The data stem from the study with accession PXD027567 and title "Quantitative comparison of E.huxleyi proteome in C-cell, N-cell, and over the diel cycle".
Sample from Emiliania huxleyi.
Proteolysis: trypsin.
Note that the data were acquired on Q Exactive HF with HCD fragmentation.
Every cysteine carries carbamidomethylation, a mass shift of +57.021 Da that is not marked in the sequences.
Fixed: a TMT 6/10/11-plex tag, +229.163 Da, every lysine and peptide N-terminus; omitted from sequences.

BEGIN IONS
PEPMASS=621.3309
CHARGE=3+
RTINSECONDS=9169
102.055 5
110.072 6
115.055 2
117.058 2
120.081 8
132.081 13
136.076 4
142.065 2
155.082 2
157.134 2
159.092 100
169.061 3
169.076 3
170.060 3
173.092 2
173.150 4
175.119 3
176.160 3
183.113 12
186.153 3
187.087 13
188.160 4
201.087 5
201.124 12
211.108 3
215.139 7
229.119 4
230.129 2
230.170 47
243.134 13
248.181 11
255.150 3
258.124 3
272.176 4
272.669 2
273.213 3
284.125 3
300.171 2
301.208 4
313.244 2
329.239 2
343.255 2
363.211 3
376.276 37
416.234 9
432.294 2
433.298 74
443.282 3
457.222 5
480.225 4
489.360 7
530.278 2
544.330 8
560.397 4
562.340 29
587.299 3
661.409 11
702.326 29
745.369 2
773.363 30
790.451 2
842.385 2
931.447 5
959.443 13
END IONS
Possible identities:
- ADNGDAWLEVEGK (very high)
Formula: C76[13C]8H130N18[15N]2O27 | Calculated monoisotopic mass: 1860.9623 Da | Precursor mass error: +4.6 ppm | Intensity explained: 75% | Protein's organism: Emiliania huxleyi | Precursor neutral mass: 1860.971 Da | Residues the ladder does not order: none
Peak identities: imm W 159.092, y2 433.298, cleaved tag 230.170, y1 376.276, b6 773.363, y3 562.340, b5 702.326, b7 959.443, int LE 243.134, int EV-CO 201.124, y4 661.409, b2 416.234, y3-H2O 544.330, int LE-CO 215.139, a7 931.447, imm E 102.055, int EV 229.119, int WL-CO 272.176, b1 301.208, int AW 258.124, int EV-H2O 211.108, b4 587.299, a1 273.213, y5 790.451, b3 530.278, a6 745.369, y3-H2O(2+) 272.669, int WL 300.171, int AW-CO 230.129